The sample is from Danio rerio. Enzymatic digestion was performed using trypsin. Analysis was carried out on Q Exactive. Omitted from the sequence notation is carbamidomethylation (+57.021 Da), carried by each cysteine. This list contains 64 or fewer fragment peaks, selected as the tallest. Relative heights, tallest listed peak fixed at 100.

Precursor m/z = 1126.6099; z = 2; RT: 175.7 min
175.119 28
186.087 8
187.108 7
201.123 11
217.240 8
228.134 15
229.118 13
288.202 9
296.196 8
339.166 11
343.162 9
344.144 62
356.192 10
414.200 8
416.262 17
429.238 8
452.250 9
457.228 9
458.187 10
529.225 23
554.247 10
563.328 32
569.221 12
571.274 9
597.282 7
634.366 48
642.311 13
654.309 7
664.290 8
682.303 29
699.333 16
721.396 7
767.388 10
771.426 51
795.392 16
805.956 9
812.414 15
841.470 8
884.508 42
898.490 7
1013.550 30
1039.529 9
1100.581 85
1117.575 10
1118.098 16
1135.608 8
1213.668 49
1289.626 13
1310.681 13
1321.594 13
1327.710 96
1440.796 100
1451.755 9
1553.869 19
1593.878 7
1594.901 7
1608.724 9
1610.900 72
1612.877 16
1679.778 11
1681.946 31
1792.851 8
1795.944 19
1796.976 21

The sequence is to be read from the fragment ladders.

Precursor (2+) at m/z 1126.6099: neutral mass 2251.205 Da.

Here is the y series, read from the C-terminus and starting from water plus a proton (19.018):
y1 175.119: +156.101 = R
y2 288.202: +113.083 = L/I
y3 416.262: +128.060 = Q
y4 563.328: +147.066 = F
y5 634.366: +71.038 = A
y6 771.426: +137.060 = H
y7 884.508: +113.082 = L/I
y8 1013.550: +129.042 = E
y9 1100.581: +87.031 = S
y10 1213.668: +113.087 = L/I
y11 1327.710: +114.042 = N
y12 1440.796: +113.086 = L/I
y13 1553.869: +113.073 = L/I
y14 1610.900: +57.031 = G
y15 1681.946: +71.046 = A
MH+ exceeds the last y ion by 570.27, corresponding to a gap of unknown composition

From the N-terminus, the b series, with one proton (1.007) as its origin:
b2 229.118: +228.111 = maybe D + L/I, or E + V, or M + P; order not shown
b3 344.144: +115.026 = D
b4 457.228: +113.084 = L/I
b5 571.274: +114.046 = N
b6 642.311: +71.037 = A
b7 699.333: +57.022 = G
b8 812.414: +113.081 = L/I
b10 1039.529: +227.115 = maybe L/I + N, or Q + V; order not shown

From these steps alone: <gap 228.111>DLNAGLLNLSELHAFQLR. I and L are not distinguished.

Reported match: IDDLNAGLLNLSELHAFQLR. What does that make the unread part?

228.111: ID, 228.111 by calculation
The whole peptide comes to 2251.196 Da, against 2251.205 measured.

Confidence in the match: secure
Peak identities: y1 at 175.119, internal NA at 186.087, a2 at 201.123, internal LN at 228.134, b2 at 229.118, y2 at 288.202, internal DLN at 343.162, b3 at 344.144, internal LNAG at 356.192, internal DLNA at 414.200, y3 at 416.262, b4 at 457.228, internal DDLN at 458.187, b5-NH3 at 554.247, y4 at 563.328, b5 at 571.274, y5 at 634.366, b6 at 642.311, b7-NH3 at 682.303, b7 at 699.333, y6 at 771.426, b8-NH3 at 795.392, y14^2+ at 805.956, b8 at 812.414, y15^2+ at 841.470, y7 at 884.508, y16^2+ at 898.490, y8 at 1013.550, b10 at 1039.529, y9 at 1100.581, precursor-NH3^2+ at 1118.098, b11-NH3 at 1135.608, y10 at 1213.668, y11-NH3 at 1310.681, y11 at 1327.710, y12 at 1440.796, y13 at 1553.869, y14-NH3 at 1593.878, y14 at 1610.900, y15 at 1681.946